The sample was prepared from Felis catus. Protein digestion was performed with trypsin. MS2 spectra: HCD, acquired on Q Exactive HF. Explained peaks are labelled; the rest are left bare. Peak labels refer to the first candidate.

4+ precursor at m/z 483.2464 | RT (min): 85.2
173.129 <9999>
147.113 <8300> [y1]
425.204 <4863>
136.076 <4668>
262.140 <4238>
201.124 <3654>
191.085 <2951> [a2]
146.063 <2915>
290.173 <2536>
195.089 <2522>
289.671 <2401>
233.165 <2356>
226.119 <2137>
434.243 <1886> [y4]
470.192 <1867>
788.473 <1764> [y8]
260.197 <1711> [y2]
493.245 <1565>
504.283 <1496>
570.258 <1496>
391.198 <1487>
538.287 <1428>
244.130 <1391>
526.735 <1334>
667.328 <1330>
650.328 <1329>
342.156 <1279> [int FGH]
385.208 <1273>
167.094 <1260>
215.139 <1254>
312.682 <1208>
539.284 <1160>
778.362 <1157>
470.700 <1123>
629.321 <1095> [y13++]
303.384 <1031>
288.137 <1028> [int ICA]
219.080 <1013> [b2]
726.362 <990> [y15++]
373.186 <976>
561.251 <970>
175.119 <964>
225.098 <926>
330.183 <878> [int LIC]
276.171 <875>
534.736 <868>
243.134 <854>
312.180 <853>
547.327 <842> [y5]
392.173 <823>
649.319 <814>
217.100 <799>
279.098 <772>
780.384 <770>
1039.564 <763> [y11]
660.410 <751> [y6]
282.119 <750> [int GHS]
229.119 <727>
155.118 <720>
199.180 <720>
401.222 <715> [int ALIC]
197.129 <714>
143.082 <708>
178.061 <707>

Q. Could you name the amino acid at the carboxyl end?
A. The residue is lysine (K).

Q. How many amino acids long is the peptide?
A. Peptide length = 19 residues.

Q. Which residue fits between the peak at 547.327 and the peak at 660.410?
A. Gap 113.083: leucine or isoleucine (L/I), residue mass 113.084.

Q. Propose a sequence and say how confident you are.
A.
1. MSIFGHSMGGHGALICALK | firm

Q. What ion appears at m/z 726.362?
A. m/z 726.362 represents y15++, namely the last 15 residues (GHSMGGHGALICALK), charge 2+.

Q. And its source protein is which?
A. S-formylglutathione hydrolase (ESD, A0ABI7ZFB1), residues 143 to 161.

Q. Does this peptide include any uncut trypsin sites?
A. No missed cleavages.

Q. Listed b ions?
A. b2.